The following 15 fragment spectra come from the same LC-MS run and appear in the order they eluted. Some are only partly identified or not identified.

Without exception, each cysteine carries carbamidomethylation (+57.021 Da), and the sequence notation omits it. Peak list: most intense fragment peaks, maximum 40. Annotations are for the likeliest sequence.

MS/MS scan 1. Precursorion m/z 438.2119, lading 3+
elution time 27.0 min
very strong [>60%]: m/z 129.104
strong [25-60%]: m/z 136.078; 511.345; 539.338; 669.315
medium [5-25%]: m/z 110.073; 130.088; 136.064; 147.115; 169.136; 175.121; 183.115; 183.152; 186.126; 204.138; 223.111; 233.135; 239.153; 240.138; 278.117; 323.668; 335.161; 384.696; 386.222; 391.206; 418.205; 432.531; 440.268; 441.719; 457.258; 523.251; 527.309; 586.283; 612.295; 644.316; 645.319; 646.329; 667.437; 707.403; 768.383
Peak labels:
175.121 → y1
612.295 → y5
669.315 → y6
335.161 → y6(2+)
768.383 → y7
384.696 → y7(2+)
441.719 → y8(2+)
523.251 → y9(2+)
644.316 → b6
240.138 → a3
432.531 → prec-NH3(3+)
110.073 → imm H
136.078 → imm Y
First choice: GE[-18.0106]VYNVGGHNER
Match probability: 85%
Molecular formula: C55H81N19O19; Share of listed intensity explained: 31%; Bonds covered: 6 of 11; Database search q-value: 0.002

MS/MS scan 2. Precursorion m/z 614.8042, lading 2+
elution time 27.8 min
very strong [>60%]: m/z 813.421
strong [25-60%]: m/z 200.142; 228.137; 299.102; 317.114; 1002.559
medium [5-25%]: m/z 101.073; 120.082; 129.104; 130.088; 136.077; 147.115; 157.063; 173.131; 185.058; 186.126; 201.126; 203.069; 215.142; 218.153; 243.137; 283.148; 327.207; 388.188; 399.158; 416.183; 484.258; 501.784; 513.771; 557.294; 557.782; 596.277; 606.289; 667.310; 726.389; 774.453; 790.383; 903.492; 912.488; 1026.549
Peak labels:
147.115 → y1
218.153 → y2
484.258 → y4
726.389 → y6
813.421 → y7
912.488 → y8
513.771 → y9(2+)
557.294 → y10(2+)
203.069 → b2
317.114 → b3
416.183 → b4
129.104 → y1-H2O
130.088 → y1-NH3
200.142 → y2-H2O
201.126 → y2-NH3
596.277 → y5-NH3
185.058 → b2-H2O
299.102 → b3-H2O
399.158 → b4-NH3
388.188 → a4
606.289 → prec-NH3(2+)
215.142 → internal LE-CO
243.137 → internal LE
First choice: N[+0.9840]SNVSLEHEAK
Match probability: 95%
Molecular formula: C50H81N15O21; Share of listed intensity explained: 69%; Bonds covered: 8 of 10

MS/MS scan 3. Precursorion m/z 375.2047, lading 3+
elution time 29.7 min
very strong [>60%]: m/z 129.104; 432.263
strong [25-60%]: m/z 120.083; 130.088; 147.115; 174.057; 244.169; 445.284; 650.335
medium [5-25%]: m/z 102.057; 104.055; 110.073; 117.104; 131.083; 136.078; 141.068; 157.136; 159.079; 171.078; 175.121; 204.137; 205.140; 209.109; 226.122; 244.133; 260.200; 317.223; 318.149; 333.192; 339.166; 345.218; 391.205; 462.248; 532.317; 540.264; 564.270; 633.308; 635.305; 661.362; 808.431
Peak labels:
147.115 → y1
260.200 → y2
317.223 → y3
445.284 → y5
532.317 → y6
661.362 → y7
808.431 → y8
129.104 → y1-H2O
130.088 → y1-NH3
159.079 → a2
391.205 → internal DKF
102.057 → imm E
120.083 → imm F
First choice: ADKFESAGGLK isolated at M+1
Match probability: 70%
Could also be: ADKFESAGGIK isolated at M+1 (prob. 30%)
Leucine and isoleucine cannot be told apart here.

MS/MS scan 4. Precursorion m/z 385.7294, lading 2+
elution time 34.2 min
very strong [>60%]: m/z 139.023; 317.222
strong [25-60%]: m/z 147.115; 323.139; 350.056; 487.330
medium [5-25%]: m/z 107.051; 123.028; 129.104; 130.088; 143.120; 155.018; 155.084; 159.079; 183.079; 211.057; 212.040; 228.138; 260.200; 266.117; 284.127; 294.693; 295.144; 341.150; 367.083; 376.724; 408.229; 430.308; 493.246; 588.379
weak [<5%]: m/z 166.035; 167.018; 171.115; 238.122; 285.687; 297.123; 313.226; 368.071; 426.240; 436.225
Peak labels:
147.115 → y1
260.200 → y2
317.222 → y3
430.308 → y4
487.330 → y5
588.379 → y6
294.693 → y6(2+)
183.079 → b2
284.127 → b3
341.150 → b4
129.104 → y1-H2O
130.088 → y1-NH3
285.687 → y6-H2O(2+)
266.117 → b3-H2O
323.139 → b4-H2O
436.225 → b5-H2O
493.246 → b6-H2O
155.084 → a2
376.724 → prec-H2O(2+)
143.120 → internal GL-CO
159.079 → internal TG
171.115 → internal GL
228.138 → internal GLG
First choice: [-18.0106]-EATGLGLK
Match probability: 70%

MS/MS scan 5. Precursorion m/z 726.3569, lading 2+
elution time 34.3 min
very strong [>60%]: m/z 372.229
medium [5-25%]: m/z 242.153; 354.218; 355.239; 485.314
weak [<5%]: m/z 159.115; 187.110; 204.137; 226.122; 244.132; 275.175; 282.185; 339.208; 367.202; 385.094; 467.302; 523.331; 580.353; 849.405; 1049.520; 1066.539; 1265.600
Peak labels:
849.405 → y8
1049.520 → y10
1265.600 → y12
187.110 → b2
159.115 → a2
First choice: SVTDSITENEASAK
Match probability: 60%

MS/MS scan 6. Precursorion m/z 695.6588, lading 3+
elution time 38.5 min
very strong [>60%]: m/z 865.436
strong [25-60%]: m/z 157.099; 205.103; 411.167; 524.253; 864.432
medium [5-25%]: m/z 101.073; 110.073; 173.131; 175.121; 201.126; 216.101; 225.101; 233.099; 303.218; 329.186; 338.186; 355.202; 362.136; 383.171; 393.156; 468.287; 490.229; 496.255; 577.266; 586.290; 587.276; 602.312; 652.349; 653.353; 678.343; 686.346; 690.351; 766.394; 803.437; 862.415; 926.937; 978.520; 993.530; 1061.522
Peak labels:
175.121 → y1
303.218 → y2
766.394 → y6
993.530 → y8
862.415 → y15(2+)
926.937 → y16(2+)
233.099 → b2
205.103 → a2
101.073 → imm Q
First choice: TMEND[-18.0106]GYEAVQVGYQDKR
Match probability: 25%
Could also be: TMENDGYE[-18.0106]AVQVGYQDKR (prob. 10%)
The fragments leave the site open.

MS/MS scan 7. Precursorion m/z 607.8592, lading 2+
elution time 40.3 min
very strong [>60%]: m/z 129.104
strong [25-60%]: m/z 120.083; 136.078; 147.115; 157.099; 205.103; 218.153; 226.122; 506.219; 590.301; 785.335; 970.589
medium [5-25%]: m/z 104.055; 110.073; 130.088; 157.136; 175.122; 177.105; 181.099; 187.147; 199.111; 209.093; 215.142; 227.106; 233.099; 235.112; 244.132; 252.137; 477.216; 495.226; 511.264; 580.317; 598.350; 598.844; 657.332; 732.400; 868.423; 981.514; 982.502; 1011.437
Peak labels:
147.115 → y1
218.153 → y2
244.132 → b2
130.088 → y1-NH3
226.122 → b2-H2O
227.106 → b2-NH3
598.350 → prec-H2O(2+)
598.844 → prec-NH3(2+)
First choice: DKGGNGLGLAIAK isolated at M+1
Match probability: 45%

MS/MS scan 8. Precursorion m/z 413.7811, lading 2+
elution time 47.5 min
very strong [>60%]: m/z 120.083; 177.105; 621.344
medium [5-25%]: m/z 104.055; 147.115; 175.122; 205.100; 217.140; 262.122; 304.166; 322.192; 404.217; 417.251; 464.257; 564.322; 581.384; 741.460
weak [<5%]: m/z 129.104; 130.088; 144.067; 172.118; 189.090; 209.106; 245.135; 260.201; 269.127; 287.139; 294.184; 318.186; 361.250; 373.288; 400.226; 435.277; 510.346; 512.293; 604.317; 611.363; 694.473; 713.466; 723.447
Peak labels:
147.115 → y1
260.201 → y2
361.250 → y3
713.466 → y7
130.088 → y1-NH3
First choice: LS[-18.0106]GLITIK
Match probability: 30%
Could also be: LSGLIT[-18.0106]IK (prob. 10%)
The fragments leave the site open.

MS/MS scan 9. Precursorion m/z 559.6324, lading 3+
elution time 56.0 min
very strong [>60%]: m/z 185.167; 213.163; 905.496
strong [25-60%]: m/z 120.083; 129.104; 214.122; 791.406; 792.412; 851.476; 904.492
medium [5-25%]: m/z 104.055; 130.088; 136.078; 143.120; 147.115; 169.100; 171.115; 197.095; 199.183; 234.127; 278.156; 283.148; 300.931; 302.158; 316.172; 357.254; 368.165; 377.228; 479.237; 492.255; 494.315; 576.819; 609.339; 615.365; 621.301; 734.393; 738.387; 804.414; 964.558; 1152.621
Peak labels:
147.115 → y1
357.254 → y3
494.315 → y4
609.339 → y5
738.387 → y6
851.476 → y7
964.558 → y8
1152.621 → y10
576.819 → y10(2+)
214.122 → b2
129.104 → y1-H2O
130.088 → y1-NH3
197.095 → b2-NH3
302.158 → internal GMI
368.165 → internal FYG
104.055 → imm M
120.083 → imm F
136.078 → imm Y
First choice: VNFYGMILEDHPLK isolated at M+1
Match probability: 99%
Molecular formula: C78H118N18O21S; Share of listed intensity explained: 36%; Bonds covered: 9 of 13; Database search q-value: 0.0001; Protein match: Cellobiose phosphorylase (MX635_02795, A0AAW8R793); Residues: 233-246

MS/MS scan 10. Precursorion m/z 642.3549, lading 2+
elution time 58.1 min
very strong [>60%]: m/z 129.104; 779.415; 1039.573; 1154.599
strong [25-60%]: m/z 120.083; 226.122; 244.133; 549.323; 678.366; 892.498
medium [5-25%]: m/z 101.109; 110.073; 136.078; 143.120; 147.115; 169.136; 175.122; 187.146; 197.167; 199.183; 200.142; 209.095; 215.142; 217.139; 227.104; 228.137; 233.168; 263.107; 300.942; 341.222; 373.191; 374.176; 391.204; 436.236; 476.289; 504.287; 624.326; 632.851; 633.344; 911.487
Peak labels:
175.122 → y1
436.236 → y3
549.323 → y4
678.366 → y5
779.415 → y6
892.498 → y7
1039.573 → y8
1154.599 → y9
244.133 → b2
391.204 → b3
504.287 → b4
226.122 → b2-H2O
227.104 → b2-NH3
373.191 → b3-H2O
374.176 → b3-NH3
101.109 → a1
632.851 → prec-H2O(2+)
633.344 → prec-NH3(2+)
187.146 → internal LT-CO
215.142 → internal LT
263.107 → internal DF
120.083 → imm F
First choice: KDFLTELFNR isolated at M+1
Match probability: 99%
Molecular formula: C59H91N15O17; Share of listed intensity explained: 69%; Bonds covered: 8 of 9; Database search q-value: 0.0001

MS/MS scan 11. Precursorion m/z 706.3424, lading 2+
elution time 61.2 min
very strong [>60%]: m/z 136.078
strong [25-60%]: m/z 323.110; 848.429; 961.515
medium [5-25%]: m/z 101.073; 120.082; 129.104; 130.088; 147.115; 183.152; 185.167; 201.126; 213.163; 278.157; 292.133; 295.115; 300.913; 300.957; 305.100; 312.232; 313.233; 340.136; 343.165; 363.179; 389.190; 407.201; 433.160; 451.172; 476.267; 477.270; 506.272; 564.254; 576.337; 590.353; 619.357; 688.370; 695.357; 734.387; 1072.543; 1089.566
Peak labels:
147.115 → y1
278.157 → y2
407.201 → y3
506.272 → y4
619.357 → y5
734.387 → y6
848.429 → y7
961.515 → y8
1089.566 → y9
323.110 → b2
451.172 → b3
564.254 → b4
129.104 → y1-H2O
130.088 → y1-NH3
389.190 → y3-H2O
1072.543 → y9-NH3
305.100 → b2-H2O
433.160 → b3-H2O
295.115 → a2
185.167 → internal IV-CO
213.163 → internal IV
292.133 → internal YQ
343.165 → internal LND
101.073 → imm Q
136.078 → imm Y
First choice: [+27.9949]-MYQLNDIVEMK
Match probability: 75%

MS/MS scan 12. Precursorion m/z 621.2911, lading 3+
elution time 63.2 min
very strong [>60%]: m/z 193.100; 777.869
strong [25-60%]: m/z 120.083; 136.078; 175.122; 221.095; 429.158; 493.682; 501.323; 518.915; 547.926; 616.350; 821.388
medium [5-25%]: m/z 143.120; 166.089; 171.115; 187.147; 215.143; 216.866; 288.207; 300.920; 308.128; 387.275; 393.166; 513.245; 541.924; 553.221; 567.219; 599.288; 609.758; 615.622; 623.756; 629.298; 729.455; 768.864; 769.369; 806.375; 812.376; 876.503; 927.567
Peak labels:
175.122 → y1
288.207 → y2
387.275 → y3
501.323 → y4
616.350 → y5
876.503 → y7
629.298 → y10(2+)
777.869 → y13(2+)
518.915 → y13(3+)
821.388 → y14(2+)
547.926 → y14(3+)
221.095 → b2
308.128 → b3
768.864 → y13-H2O(2+)
812.376 → y14-H2O(2+)
193.100 → a2
120.083 → imm F
136.078 → imm Y
769.369 → y13-H2O(2+) iso1
First choice: GYSPAEVDEFLDNVIR with a calcium ion in place of two protons (+37.947 Da); the site is not settled
Match probability: 90%

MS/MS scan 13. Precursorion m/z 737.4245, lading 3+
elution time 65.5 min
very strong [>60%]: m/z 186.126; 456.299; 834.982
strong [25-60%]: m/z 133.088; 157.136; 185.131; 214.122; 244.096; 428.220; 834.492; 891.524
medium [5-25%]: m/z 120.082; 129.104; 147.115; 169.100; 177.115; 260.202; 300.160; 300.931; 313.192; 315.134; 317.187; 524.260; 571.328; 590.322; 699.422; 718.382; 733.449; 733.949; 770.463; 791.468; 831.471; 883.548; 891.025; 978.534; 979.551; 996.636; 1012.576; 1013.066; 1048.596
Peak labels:
456.299 → y4
571.328 → y5
699.422 → y6
770.463 → y7
883.548 → y8
996.636 → y9
733.449 → y14(2+)
891.025 → y17(2+)
1012.576 → y19(2+)
185.131 → b2
300.160 → b3
428.220 → b4
157.136 → a2
315.134 → internal ADQ
733.949 → y14(2+) iso1
891.524 → y17(2+) iso1
First choice: IADQISDGILDAILAKDPLAR isolated at M+2
Match probability: 99%
Molecular formula: C97H166N26O32; Share of listed intensity explained: 40%; Bonds covered: 10 of 20; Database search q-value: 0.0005; Protein match: S-adenosylmethionine synthase (metK, A0AAW8RH45); Residues: 20-40

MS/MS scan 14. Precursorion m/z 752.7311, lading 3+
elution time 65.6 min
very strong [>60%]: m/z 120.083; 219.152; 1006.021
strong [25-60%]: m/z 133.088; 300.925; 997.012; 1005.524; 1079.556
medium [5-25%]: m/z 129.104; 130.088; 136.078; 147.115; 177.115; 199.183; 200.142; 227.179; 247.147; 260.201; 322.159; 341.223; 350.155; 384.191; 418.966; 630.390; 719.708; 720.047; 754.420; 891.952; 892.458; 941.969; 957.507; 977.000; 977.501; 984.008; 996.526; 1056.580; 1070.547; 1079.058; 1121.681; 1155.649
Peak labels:
147.115 → y1
260.201 → y2
630.390 → y6
891.952 → y16(2+)
977.000 → y18(2+)
1005.524 → y19(2+)
1079.058 → y20(2+)
719.708 → y20(3+)
247.147 → b2
129.104 → y1-H2O
130.088 → y1-NH3
1070.547 → y10-H2O
996.526 → y19-H2O(2+)
997.012 → y19-NH3(2+)
219.152 → a2
199.183 → internal LL-CO
227.179 → internal LL
120.083 → imm F
720.047 → y20(3+) iso1
892.458 → y16(2+) iso1
977.501 → y18(2+) iso1
1006.021 → y19(2+) iso1
First choice: VFGGLTLLDTLQSQDGIEALK with a calcium ion in place of two protons (+37.947 Da); the site is not settled
Match probability: 40%

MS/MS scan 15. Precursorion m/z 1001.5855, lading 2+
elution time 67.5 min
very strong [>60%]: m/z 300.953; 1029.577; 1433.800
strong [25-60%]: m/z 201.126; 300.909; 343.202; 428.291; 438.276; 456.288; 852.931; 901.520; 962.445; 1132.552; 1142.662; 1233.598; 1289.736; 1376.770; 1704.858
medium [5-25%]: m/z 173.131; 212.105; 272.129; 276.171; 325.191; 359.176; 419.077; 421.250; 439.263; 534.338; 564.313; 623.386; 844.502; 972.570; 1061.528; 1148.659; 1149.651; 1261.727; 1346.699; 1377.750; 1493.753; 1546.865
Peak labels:
276.171 → y2
844.502 → y8
901.520 → y9
972.570 → y10
1029.577 → y11
1142.662 → y12
1289.736 → y13
1376.770 → y14
1433.800 → y15
1546.865 → y16
456.288 → b5
438.276 → b5-H2O
428.291 → a5
343.202 → internal GITA
First choice: IGITAIGSFIGAGGLGDIITR
Match probability: 90%
Molecular formula: C90H152N24O27; Share of listed intensity explained: 47%; Bonds covered: 10 of 20; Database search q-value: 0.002

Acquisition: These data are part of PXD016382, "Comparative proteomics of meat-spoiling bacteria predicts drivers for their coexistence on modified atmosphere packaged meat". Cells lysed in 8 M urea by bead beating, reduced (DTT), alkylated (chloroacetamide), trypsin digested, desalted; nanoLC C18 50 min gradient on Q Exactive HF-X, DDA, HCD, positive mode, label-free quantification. Sample conditions: material: bacterial cells; medium: meat simulation medium; time: exponential growth phase. Protein digestion was performed with trypsin. Run on Q Exactive HF-X, fragmented with HCD.